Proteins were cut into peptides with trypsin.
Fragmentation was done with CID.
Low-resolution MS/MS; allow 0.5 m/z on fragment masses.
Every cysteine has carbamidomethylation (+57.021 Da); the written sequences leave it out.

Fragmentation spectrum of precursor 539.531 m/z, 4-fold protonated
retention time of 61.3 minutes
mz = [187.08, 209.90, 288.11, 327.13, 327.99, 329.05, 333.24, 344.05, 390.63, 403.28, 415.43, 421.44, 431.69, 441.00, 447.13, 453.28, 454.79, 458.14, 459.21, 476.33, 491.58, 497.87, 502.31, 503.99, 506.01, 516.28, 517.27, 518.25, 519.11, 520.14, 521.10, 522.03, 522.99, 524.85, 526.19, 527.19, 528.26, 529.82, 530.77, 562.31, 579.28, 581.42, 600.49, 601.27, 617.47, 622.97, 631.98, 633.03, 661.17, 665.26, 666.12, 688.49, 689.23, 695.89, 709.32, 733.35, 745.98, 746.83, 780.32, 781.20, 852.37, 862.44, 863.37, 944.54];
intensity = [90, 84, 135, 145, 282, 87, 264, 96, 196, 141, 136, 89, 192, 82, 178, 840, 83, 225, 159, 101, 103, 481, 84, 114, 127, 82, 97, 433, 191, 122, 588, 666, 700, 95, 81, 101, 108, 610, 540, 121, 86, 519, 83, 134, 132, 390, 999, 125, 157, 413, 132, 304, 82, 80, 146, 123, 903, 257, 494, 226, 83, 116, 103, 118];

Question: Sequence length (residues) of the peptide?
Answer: 19 residues in total.

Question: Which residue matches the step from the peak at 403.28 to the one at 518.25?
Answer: The residue mass of aspartate (D) is 115.03, which matches the gap of 114.97.

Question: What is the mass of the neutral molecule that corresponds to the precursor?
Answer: 2154.095 Da, found by subtracting 1.00728 from the m/z and multiplying the difference by 4.

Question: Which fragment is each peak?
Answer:
y2 +IR: 288.11
y3 +D: 403.28
y4 +D: 518.25
y5 +F: 665.26
y6 +D: 780.32
b8: 852.37
b9^2 +V: 476.33
b10^2 +P: 524.85
b11^2 +I: 581.42
b12^2 +T: 631.98
b13^2 +L: 688.49
b14^2 +D: 745.98
b12-H2O^2: 622.97
b14^3 or y8^2: 497.87
y4+i: 519.11
y5+i: 666.12
y6+i: 781.20

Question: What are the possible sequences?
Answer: AHGEETVKVPITLDFDDIR [almost certain, 99%]

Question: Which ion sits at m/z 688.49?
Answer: m/z 688.49 corresponds to b13^2, i.e. the first 13 residues (AHGEETVKVPITL), charge 2+.

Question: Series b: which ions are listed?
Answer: b8, b9, b10, b11, b12, b13 and b14.